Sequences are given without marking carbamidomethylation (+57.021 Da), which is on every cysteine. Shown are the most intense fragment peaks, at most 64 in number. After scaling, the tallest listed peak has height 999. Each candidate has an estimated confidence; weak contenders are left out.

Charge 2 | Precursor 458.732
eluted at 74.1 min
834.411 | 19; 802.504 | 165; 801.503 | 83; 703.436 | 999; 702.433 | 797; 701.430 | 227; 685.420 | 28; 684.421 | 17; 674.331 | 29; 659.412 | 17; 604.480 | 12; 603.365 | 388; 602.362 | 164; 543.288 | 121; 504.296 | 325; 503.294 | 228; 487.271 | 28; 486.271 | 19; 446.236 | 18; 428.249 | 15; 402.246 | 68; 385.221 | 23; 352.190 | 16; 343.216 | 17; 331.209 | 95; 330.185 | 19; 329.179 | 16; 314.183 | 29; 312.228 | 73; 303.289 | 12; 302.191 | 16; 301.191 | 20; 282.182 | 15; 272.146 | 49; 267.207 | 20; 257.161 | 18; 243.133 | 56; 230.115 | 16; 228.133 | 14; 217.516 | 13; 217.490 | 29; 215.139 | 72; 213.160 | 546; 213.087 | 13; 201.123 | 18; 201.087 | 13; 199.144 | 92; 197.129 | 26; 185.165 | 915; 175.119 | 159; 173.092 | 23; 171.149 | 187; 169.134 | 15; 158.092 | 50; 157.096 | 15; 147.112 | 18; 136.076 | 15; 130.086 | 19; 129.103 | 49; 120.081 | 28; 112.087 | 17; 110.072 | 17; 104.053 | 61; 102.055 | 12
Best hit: ELMPDVGR - 0.90
Bond coverage: 5 of 7
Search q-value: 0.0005
Source protein: Probable E3 ubiquitin-protein ligase HERC4 (HERC4, Q5GLZ8)
Organism: Homo sapiens
Neutral mass: 915.449 Da
Order not shown by the fragments: E1-L2, V6-G7
Ion assignments: a_1 = 102.055; immonium M = 104.053; immonium R-NH3 = 112.087; y_1-NH3 = 158.092; y_1 = 175.119; a_2 = 215.139; b_2 = 243.133; y_5++ = 272.146; y_3-NH3 = 314.183; y_3 = 331.209; y_4 = 446.236; y_5 = 543.288; y_6 = 674.331

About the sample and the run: The sample was taken from Homo sapiens. Recorded for this sample: material: brain tissue; clinical group: idiopathic Parkinson's disease. Proteins were proteolysed with trypsin. MS/MS on Q Exactive HF, fragmentation by HCD.